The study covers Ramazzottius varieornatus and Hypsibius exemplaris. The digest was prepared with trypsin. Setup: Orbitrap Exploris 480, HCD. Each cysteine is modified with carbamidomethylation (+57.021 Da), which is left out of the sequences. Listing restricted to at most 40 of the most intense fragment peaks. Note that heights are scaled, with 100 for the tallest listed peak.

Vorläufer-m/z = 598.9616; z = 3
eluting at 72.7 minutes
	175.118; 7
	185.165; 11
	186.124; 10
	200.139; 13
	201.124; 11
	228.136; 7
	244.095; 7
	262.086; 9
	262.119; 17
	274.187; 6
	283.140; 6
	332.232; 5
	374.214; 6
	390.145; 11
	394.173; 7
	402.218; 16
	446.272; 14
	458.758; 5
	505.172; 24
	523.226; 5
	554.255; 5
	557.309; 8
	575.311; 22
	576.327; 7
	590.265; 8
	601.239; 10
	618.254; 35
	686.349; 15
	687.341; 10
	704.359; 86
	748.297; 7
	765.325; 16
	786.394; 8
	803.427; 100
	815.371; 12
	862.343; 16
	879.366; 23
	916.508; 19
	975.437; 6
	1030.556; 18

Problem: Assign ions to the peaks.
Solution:
332.232: y3
446.272: y4
575.311: y5
704.359: y6
803.427: y7
402.218: y7^2
916.508: y8
458.758: y8^2
1030.556: y9
262.086: b2
390.145: b3
505.172: b4
618.254: b5
765.325: b6
879.366: b7
557.309: y5-18
686.349: y6-18
786.394: y7-17
554.255: b5-64
748.297: b6-17
815.371: b7-64
862.343: b7-17
590.265: a5
186.124: internal GK
200.139: internal NI-28
228.136: internal NI
244.095: internal QD
262.119: internal FN

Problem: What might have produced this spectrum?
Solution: M(+15.99)NQDLFNIVEENGKK - 0.99

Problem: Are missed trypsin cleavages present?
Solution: No cut occurred after K14, so the count is 1.

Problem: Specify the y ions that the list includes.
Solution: y3, y4, y5, y6, y7, y8 and y9.